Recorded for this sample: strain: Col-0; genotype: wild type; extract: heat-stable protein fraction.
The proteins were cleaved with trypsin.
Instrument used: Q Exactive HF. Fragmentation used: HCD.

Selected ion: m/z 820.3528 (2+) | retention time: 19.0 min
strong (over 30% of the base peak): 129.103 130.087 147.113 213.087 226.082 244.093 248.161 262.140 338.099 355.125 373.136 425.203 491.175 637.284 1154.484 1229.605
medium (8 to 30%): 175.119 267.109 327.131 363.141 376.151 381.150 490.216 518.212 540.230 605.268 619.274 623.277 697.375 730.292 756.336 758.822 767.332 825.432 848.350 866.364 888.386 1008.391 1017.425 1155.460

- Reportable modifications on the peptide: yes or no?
  No modifications to list.

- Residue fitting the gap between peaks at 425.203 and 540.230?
  Taking the difference yields 115.027, in agreement with aspartate (D), residue mass 115.027.

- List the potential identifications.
  1. ENEIHENHPDYDK (very high, 99%)

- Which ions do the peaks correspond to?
  129.103	y1-H2O
130.087	y1-NH3
147.113	y1
213.087	int. PD
226.082	b2-H2O
244.093	b2
262.140	y2
267.109	int. HE
355.125	b3-H2O
363.141	int. HEN-H2O
373.136	b3
376.151	int. PDY
381.150	int. HEN
425.203	y3
491.175	int. PDYD
518.212	int. HENH
540.230	y4
605.268	b5-H2O
619.274	y5-H2O
623.277	b5
637.284	y5
756.336	y6-H2O
848.350	b7-H2O
866.364	b7
888.386	y7
1017.425	y8
1154.484	y9